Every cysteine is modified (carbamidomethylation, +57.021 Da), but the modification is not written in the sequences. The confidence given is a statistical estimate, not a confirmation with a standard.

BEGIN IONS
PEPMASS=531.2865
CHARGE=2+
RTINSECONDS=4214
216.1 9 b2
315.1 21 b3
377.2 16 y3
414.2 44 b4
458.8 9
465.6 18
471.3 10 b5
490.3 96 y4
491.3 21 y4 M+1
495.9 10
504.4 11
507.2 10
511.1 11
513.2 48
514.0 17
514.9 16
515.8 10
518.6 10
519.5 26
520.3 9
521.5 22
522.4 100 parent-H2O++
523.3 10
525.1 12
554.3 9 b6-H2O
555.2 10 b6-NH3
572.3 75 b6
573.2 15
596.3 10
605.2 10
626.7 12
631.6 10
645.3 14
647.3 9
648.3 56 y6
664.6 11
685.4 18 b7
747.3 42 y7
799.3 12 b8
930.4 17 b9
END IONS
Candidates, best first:
1. TNVVGTLNML - secure
Modifications: none | Chemical formula: C45H80N12O15S | Matched intensity: 62% | Backbone bonds with an ion: 8 of 9 | Cleavage: one end was not made by the enzyme | Residues whose order the peaks leave open: T1-N2

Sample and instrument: Proteolysis: trypsin. The fragments were produced by CID. Fragment tolerance: 0.5 m/z.